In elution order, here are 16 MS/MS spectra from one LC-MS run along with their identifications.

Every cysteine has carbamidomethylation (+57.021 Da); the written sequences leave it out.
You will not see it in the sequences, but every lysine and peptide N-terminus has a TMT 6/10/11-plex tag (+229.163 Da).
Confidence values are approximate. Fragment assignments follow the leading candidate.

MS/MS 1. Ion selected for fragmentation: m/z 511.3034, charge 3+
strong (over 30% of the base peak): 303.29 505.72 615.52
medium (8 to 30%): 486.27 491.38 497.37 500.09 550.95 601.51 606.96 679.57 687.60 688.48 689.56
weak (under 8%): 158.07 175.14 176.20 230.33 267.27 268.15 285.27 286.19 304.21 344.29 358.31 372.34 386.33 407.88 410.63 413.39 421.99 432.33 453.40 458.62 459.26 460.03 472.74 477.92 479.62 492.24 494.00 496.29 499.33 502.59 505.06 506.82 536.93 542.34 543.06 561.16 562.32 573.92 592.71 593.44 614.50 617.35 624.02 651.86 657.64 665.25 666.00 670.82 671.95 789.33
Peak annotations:
y1 +R	175.14
y2 +Q	303.29
y3 +E	432.33
y7++	573.92
b2++ +RK	372.34
b3++ +V	421.99
b4++ +E	486.27
b5++ +E	550.95
b6++ +E	615.52
b7++ +Q	679.57
y2-H2O	285.27
y2-NH3	286.19
p-H2O+++	505.72
Suggested sequence: RKVEEEQR [0.99]
Chemical formula: C59[13C]8H116N18[15N]2O20; Theoretical neutral mass: 1530.8884 Da; Neutral mass: 1530.888 Da

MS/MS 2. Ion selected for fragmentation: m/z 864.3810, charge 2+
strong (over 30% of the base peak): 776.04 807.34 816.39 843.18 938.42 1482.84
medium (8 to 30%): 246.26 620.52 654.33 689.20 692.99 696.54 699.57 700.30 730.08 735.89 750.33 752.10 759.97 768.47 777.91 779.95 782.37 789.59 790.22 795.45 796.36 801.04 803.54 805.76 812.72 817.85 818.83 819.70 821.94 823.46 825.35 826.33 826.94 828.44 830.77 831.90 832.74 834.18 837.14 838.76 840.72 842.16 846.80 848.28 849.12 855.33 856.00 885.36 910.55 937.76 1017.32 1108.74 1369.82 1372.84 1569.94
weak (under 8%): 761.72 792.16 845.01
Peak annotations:
y2 +AR	246.26
y11	1108.74
y13 +CT	1369.82
b3 +ECT	620.52
b6 +SCA	938.42
b12	1482.84
a6	910.55
Suggested sequence: ECTSCAPGSTSDAR [0.90]
Chemical formula: C63[13C]4H111N20[15N]O28S2; Theoretical neutral mass: 1726.7453 Da; Neutral mass: 1726.747 Da

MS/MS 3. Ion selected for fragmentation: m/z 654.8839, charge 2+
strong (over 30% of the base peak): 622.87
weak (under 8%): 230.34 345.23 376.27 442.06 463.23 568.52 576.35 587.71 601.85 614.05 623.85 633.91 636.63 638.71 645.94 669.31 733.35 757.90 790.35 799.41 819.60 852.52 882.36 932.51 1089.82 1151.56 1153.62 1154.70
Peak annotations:
y1 +K	376.27
y3 +LS	576.35
b4	733.35
p-H2O++	645.94
Suggested sequence: M[+15.9949]LQDLSK [0.90]
Chemical formula: C51[13C]8H103N11[15N]2O17S; Theoretical neutral mass: 1307.7525 Da; Neutral mass: 1307.753 Da

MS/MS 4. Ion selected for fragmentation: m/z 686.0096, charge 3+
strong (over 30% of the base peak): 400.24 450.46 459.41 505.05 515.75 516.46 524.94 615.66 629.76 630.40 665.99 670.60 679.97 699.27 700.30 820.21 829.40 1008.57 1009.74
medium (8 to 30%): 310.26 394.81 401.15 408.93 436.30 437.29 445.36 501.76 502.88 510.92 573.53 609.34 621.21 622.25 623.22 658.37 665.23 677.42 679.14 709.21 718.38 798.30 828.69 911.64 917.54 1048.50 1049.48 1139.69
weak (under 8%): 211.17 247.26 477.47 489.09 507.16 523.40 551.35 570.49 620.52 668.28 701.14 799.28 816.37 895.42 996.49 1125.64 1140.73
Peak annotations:
y3 +PQR	400.24
y6 +PSD	699.27
y8 +LV	911.64
y9 +P	1008.57
y9++	505.05
y10 +M	1139.69
y10++	570.49
b2 +YN	507.16
b3 +D	622.25
b5 +GH	816.37
b5++	408.93
b6 +T	917.54
b6++	459.41
b7 +M	1048.50
b7++	524.94
b8++ +P	573.53
b9++ +L	629.76
b13++	829.40
y7 or b5-H2O	798.30
y3 isotope	401.15
b3 isotope	623.22
y6 isotope	700.30
y10 isotope	1140.73
Suggested sequence: YNDGHTMPLVPSDPQR [0.99]
Chemical formula: C86[13C]4H139N24[15N]O28S; Theoretical neutral mass: 2055.0047 Da; Neutral mass: 2055.007 Da

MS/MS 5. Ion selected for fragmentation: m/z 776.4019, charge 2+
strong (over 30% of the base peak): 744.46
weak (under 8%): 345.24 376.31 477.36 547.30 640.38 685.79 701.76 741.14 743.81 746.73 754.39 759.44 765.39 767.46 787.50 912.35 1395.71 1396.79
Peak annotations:
y1 +K	376.31
y2 +T	477.36
y3 +Y	640.38
b1 +D	345.24
b4 +M[+15.9949]CI	765.39
p-H2O++	767.46
Suggested sequence: DM[+15.9949]CIFYTK [0.90]
Chemical formula: C64[13C]8H112N12[15N]2O19S2; Theoretical neutral mass: 1550.7879 Da; Neutral mass: 1550.789 Da

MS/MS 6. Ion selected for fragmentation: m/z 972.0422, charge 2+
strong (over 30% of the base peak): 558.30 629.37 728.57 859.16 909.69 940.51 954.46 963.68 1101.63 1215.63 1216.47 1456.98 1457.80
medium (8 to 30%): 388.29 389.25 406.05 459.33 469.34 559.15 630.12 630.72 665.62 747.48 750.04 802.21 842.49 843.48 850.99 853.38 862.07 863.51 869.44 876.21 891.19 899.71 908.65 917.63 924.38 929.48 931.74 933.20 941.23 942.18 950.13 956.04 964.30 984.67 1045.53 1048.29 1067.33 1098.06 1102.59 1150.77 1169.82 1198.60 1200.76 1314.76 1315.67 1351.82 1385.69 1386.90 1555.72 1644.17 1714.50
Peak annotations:
y7	747.48
y11	1101.63
y12 +N	1215.63
y13 +V	1314.76
y14 +A	1385.69
y15 +A	1456.98
y16 +V	1555.72
b2 +AS	388.29
b4 +VA	558.30
b5 +A	629.37
b6 +V	728.57
b7 +N	842.49
b8 +G	899.71
y8-NH3	843.48
y9-H2O	929.48
y12-NH3	1198.60
b3-H2O	469.34
a3	459.33
b4 isotope	559.15
y15 isotope	1457.80
Suggested sequence: ASVAAVNGPSLTVVSGER [0.90]
Chemical formula: C80[13C]4H144N23[15N]O28; Theoretical neutral mass: 1942.0686 Da; Neutral mass: 1942.070 Da

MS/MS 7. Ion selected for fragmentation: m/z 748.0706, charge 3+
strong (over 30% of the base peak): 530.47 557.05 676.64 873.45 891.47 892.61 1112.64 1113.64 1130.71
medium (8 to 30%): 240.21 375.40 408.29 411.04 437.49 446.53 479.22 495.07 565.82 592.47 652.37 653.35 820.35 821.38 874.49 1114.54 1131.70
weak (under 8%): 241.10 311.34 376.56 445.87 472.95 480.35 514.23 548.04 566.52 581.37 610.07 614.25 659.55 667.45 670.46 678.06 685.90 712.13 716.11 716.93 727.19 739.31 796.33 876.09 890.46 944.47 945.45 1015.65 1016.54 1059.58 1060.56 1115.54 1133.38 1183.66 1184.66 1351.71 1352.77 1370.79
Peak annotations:
y4	514.23
y7 +PVY	873.45
y8 +A	944.47
y8++	472.95
y9 +A	1015.65
y10 +P	1112.64
y11 +A	1183.66
y11++	592.47
y13++ +PA	676.64
y14++ +A	712.13
b3 +GFF	581.37
b4 +A	652.37
b5++ +P	375.40
b6 +A	820.35
b7 +A	891.47
b7++	446.53
b8++ +P	495.07
b9 +A	1059.58
b9++	530.47
b10 +A	1130.71
b10++	565.82
b11++ +P	614.25
y13-H2O++	667.45
y10++ or b10-H2O++	557.05
b4 isotope	653.35
b6 isotope	821.38
y7 isotope	874.49
b7 isotope	892.61
y9 isotope	1016.54
y10 isotope	1113.64
b10 isotope	1131.70
y11 isotope	1184.66
Suggested sequence: GFFAPAAPAAPAAPVYTHTR [0.99]
Chemical formula: C103[13C]4H157N26[15N]O26; Theoretical neutral mass: 2241.1898 Da; Neutral mass: 2241.190 Da

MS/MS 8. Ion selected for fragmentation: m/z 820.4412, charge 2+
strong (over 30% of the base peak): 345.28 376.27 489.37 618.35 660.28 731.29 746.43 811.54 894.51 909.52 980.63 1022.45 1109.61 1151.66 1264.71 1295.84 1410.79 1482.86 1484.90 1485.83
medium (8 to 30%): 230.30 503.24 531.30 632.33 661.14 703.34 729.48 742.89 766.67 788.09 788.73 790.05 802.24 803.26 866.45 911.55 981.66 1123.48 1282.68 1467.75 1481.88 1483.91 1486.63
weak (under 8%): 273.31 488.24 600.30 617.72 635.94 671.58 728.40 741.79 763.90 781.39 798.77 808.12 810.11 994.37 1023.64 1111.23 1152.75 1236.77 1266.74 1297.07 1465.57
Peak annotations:
y1 +K	376.27
y2 +L	489.37
y3 +E	618.35
y4 +Q	746.43
y5 +Y	909.52
y6 +A	980.63
y7 +E	1109.61
y8 +W	1295.84
b1 +D	345.28
b2 +W	531.30
b3 +E	660.28
b4 +A	731.29
b5 +Y	894.51
b6 +Q	1022.45
b7 +E	1151.66
b8 +L	1264.71
y3-H2O	600.30
y4-H2O	728.40
y4-NH3	729.48
a2	503.24
a3	632.33
a4	703.34
a5	866.45
a6	994.37
a7	1123.48
p-H2O++	811.54
b3 isotope	661.14
y6 isotope	981.66
b6 isotope	1023.64
b7 isotope	1152.75
Suggested sequence: DWEAYQELK [0.99]
Chemical formula: C70[13C]8H116N14[15N]2O22; Theoretical neutral mass: 1638.8659 Da; Neutral mass: 1638.868 Da

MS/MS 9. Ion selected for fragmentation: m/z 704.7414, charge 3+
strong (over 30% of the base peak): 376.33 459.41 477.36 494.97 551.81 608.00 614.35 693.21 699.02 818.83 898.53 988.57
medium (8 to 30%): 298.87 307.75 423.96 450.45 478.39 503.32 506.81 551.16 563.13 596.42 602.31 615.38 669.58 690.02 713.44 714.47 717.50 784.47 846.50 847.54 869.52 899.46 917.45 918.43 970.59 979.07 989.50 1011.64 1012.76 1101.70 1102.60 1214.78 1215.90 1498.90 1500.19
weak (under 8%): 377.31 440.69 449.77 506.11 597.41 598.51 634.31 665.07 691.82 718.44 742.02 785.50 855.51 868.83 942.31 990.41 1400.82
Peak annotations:
y1 +K	376.33
y2 +T	477.36
y3 +H	614.35
y3++	307.75
y4 +V	713.44
y5 +A	784.47
y6 +N	898.53
y6++	449.77
y7 +I	1011.64
y7++	506.81
y8++ +L	563.13
b3 +SSV	503.32
b4 +V	602.31
b5 +D	717.50
b6 +E	846.50
b6++	423.96
b7 +A	917.45
b8 +A	988.57
b8++	494.97
b9 +L	1101.70
b9++	551.16
b10 +I	1214.78
b10++	608.00
b11++ +N	665.07
b13 +AV	1498.90
b14++ +H	818.83
b15++ +T	868.83
y3-H2O	596.42
b8-H2O	970.59
b7++ or y2-H2O	459.41
y1 isotope	377.31
y2 isotope	478.39
y3 isotope	615.38
y4 isotope	714.47
b5 isotope	718.44
y5 isotope	785.50
b7 isotope	918.43
b8 isotope	989.50
b9 isotope	1102.60
Suggested sequence: SSVVDEAALINAVHTK [0.99]
Chemical formula: C87[13C]8H160N22[15N]2O29; Theoretical neutral mass: 2111.1992 Da; Neutral mass: 2111.202 Da

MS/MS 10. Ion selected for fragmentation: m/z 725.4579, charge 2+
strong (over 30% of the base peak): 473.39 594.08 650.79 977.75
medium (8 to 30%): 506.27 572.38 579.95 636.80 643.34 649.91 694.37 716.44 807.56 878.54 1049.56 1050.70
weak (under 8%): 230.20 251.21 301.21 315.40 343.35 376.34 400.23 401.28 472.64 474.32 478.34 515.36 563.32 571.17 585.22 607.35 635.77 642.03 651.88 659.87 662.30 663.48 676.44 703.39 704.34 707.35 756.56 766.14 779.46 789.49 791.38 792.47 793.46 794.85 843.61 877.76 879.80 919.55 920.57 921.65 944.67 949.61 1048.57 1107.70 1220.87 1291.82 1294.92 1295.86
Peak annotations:
y1 +K	376.34
y2 +P	473.39
y3 +V	572.38
y4 +A	643.34
y5 +I	756.56
y6 +S	843.61
y7 +T	944.67
y8 +Y	1107.70
b1 +L	343.35
b2 +Y	506.27
b3 +T	607.35
b4 +S	694.37
b5 +I	807.56
b6 +A	878.54
b7 +V	977.75
b4-H2O	676.44
b5-H2O	789.49
a1	315.40
a2	478.34
a7	949.61
p-H2O++	716.44
y2 isotope	474.32
Suggested sequence: LYTSIAVPK [0.99]
Chemical formula: C63[13C]8H118N12[15N]2O17; Theoretical neutral mass: 1448.9008 Da; Neutral mass: 1448.901 Da

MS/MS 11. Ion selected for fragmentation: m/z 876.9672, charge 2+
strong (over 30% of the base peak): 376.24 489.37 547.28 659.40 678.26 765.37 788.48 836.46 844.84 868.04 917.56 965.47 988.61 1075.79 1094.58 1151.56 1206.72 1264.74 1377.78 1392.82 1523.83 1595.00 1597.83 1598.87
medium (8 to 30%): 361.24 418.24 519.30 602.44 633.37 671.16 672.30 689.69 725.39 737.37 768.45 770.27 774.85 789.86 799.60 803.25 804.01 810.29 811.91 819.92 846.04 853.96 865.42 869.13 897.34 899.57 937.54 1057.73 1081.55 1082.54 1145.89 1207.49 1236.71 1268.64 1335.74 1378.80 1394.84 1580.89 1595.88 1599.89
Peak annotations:
y1 +K	376.24
y2 +L	489.37
y3 +L	602.44
y4 +G	659.40
y5 +E	788.48
y6 +E	917.56
y7 +A	988.61
y8 +S	1075.79
y9 +M	1206.72
y10 +E	1335.74
y11 +G	1392.82
b1 +M	361.24
b2 +G	418.24
b3 +E	547.28
b4 +M	678.26
b5 +S	765.37
b6 +A	836.46
b7 +E	965.47
b8 +E	1094.58
b9 +G	1151.56
b10 +L	1264.74
b11 +L	1377.78
y6-H2O	899.57
y8-H2O	1057.73
a3	519.30
a5	737.37
p-H2O++	868.04
b11 isotope	1378.80
Suggested sequence: MGEMSAEEGLLK [0.99]
Chemical formula: C69[13C]8H131N15[15N]2O24S2; Theoretical neutral mass: 1751.9203 Da; Neutral mass: 1751.920 Da

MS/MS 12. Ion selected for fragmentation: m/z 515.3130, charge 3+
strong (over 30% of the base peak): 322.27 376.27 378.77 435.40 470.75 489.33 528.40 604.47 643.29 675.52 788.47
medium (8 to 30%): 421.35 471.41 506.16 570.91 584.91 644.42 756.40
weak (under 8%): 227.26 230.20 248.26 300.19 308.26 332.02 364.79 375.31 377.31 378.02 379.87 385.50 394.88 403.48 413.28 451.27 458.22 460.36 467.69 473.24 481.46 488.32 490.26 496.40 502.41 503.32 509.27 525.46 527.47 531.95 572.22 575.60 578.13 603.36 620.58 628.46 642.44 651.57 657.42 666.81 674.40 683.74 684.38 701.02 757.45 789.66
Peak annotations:
y1 +K	376.27
y2 +I	489.33
y3 +D	604.47
y4 +A	675.52
y5 +L	788.47
y6++ +I	451.27
b2 +FE	506.16
b3 +H	643.29
b3++	322.27
b4 +I	756.40
b4++	378.77
b5++ +L	435.40
b6++ +A	470.75
b7++ +D	528.40
b8++ +I	584.91
y2 isotope	490.26
b3 isotope	644.42
b4 isotope	757.45
y5 isotope	789.66
Suggested sequence: FEHILADIK [0.99]
Chemical formula: C67[13C]8H120N14[15N]2O18; Theoretical neutral mass: 1542.9176 Da; Neutral mass: 1542.917 Da

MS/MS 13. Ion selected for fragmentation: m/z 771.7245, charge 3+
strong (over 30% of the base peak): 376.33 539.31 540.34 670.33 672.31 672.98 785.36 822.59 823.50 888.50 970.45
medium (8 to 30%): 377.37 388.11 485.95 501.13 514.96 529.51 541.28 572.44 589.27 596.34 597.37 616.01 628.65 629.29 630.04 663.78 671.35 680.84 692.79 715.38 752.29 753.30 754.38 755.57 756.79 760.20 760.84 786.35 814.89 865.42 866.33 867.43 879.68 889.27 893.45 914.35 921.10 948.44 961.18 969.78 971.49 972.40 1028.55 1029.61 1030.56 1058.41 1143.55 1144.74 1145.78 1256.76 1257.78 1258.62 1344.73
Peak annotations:
y1 +K	376.33
y2 +Y	539.31
y3 +M	670.33
y4 +D	785.36
y6 +GQ	970.45
y6++	485.95
y7++ +S	529.51
b3 +VEM	589.27
b4 +Y	752.29
b5 +L	865.42
b6 +Y	1028.55
b7 +D	1143.55
b7++	572.44
b8 +L	1256.76
b8++	629.29
b9++ +S	672.31
b12++ +GQD	822.59
y1 isotope	377.37
b4 isotope	753.30
y4 isotope	786.35
y6 isotope	971.49
Suggested sequence: VEMYLYDLSGQDMYK [0.99]
Chemical formula: C99[13C]8H163N19[15N]2O31S2; Theoretical neutral mass: 2312.1474 Da; Neutral mass: 2312.152 Da

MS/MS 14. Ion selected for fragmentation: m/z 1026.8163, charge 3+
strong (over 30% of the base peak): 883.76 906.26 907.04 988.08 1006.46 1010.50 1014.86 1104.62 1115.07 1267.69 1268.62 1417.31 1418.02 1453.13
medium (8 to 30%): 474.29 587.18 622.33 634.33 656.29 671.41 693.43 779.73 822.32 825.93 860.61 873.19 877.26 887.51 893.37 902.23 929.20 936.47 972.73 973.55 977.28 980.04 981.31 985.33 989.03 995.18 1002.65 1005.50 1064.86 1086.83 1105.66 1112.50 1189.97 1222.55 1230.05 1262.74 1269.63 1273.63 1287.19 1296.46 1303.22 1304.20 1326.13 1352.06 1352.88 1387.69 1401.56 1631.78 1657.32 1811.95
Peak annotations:
y4	474.29
y7 +CLI	860.61
y15	1811.95
y15++	906.26
y16++ +Y	988.08
b7	973.55
b8 +M	1104.62
b9 +Y	1267.69
b18++	1189.97
b20++ +LI	1303.22
b22++ +EV	1417.31
b23++ +A	1453.13
b8 isotope	1105.66
b9 isotope	1268.62
Suggested sequence: LSEDDLAMYPSEM[+15.9949]DFTQCLIEVAR [0.90]
Chemical formula: C129[13C]4H209N30[15N]O46S3; Theoretical neutral mass: 3077.4235 Da; Neutral mass: 3077.427 Da

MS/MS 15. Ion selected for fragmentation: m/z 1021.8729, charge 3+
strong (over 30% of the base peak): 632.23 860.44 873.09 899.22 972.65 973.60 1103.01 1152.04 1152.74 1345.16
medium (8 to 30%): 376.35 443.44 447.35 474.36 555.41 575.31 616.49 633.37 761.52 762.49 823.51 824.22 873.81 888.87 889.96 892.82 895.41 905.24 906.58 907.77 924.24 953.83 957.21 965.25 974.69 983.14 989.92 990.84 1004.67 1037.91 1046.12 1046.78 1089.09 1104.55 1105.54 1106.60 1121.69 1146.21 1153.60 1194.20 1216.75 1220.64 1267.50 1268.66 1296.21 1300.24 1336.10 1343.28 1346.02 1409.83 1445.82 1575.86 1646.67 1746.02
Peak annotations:
y1 +K	376.35
y2 +A	447.35
y3 +Q	575.31
y4 +G	632.23
y5 +E	761.52
y6 +V	860.44
y21++	1268.66
b11	1445.82
b13++ +EA	823.51
b14++ +V	873.09
b16++ +QA	972.65
b17++ +F	1046.12
b18++ +L	1103.01
b19++ +V	1152.04
b20++ +E	1216.75
b23++ +GQA	1345.16
y16-H2O++	965.25
b22-H2O++	1300.24
y4 isotope	633.37
y5 isotope	762.49
Suggested sequence: SPNEFTPDNTLEAVQAFLVEGQAK [0.90]
Chemical formula: C131[13C]8H217N31[15N]2O44; Theoretical neutral mass: 3062.5966 Da; Neutral mass: 3062.597 Da

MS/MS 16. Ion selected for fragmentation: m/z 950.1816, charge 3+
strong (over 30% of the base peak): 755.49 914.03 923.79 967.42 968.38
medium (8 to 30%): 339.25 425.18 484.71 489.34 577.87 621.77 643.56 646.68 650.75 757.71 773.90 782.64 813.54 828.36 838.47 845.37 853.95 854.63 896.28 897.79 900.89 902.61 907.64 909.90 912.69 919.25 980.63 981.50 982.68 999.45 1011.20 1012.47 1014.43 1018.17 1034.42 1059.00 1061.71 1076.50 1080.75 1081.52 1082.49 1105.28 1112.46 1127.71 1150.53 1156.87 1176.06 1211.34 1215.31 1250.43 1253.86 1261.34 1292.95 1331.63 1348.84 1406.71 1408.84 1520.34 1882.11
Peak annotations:
y6	757.71
y8 +PL	967.42
y8++	484.71
y9 +L	1080.75
y17++	999.45
b4	755.49
b6 +PE	981.50
b14	1882.11
b17++ +PLA	1082.49
b18++ +H	1150.53
y8 isotope	968.38
b6 isotope	982.68
Suggested sequence: QSFYPEPDVLISYLPLAHVFQR [0.90]
Chemical formula: C133[13C]4H203N30[15N]O35; Theoretical neutral mass: 2847.5162 Da; Neutral mass: 2847.523 Da

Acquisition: The sample was obtained from Paratrimastix pyriformis. The study maps the subcellular proteome of the free-living anaerobic flagellate Paratrimastix pyriformis, which has reduced mitochondria, using LOPIT. Differential centrifugation fractions were TMT-labelled, pooled into one multiplex and split into high-pH reversed-phase fractions, to assign proteins to organelles including those of one-carbon folate metabolism. Sample details: material: cells; tmt channels: differential centrifugation subcellular fractions (LOPIT). Digestion protease: trypsin. Recorded with CID fragmentation (instrument: Orbitrap Fusion). Fragment m/z values are accurate only to about 0.5.